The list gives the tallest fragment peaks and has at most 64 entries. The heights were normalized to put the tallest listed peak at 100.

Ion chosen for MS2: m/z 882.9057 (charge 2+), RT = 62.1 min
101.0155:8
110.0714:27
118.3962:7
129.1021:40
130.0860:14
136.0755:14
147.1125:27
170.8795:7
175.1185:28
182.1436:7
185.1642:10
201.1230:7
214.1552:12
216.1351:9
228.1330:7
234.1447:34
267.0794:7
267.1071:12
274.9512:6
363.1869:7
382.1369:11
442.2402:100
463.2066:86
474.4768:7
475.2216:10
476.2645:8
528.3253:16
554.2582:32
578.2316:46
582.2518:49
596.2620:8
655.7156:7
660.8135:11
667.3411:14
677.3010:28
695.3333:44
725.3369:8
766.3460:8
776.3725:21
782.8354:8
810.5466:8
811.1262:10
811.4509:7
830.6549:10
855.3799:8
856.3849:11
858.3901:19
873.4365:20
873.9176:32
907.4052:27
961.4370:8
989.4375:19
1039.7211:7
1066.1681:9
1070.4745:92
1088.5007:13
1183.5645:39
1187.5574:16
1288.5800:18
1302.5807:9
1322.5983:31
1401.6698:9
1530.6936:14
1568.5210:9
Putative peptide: VTDEHIYMVVN(deam)AGC(cam)R
Match confidence: 99%
PTMs: deamidation on N11 and carbamidomethylation on C14 | Molecular formula: C74H117N21O25S2 | Calculated monoisotopic mass: 1763.7971 Da | Error: -0.1 ppm | Backbone bonds with an ion: 11 of 14 | From protein: Aminomethyltransferase, mitochondrial (AXG93_1474s1190, A0A176WBQ4) | Location: 565-579 | Protein's organism: Marchantia polymorpha | Observed mass: 1763.797 Da | Order not fixed by the main ion series: V1-T2, A12-C14
What each peak is: 1070.47: y9; 463.21: y4; 582.25: b5; 578.23: y5; 695.33: b6; 1183.56: y10; 554.26: a5; 175.12: y1; 677.30: y6; 110.07: imm. H; 907.41: y8; 776.37: y7; 989.44: b8; 858.39: b7; 1187.56: b10; 667.34: a6; 136.08: imm. Y; 1088.50: b9; 267.11: EH internal; 382.14: DEH internal; 660.81: y11^2; 1302.58: b11; 961.44: a8; 782.84: y13^2; 725.34: y12^2; 201.12: b2

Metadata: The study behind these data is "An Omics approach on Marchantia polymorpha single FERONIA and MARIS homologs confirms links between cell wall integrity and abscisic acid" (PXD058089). The sample derives from Marchantia polymorpha. Sample conditions: run type: fraction series; material: thallus with rhizoids; pooled conditions: Tak-1, Tak-2, Mpfer-1, Mpmri-1; extract: strong cation exchange fractionation; fraction: SCX fraction 7. Enzyme: trypsin. Data were collected with HCD fragmentation on Q Exactive Plus.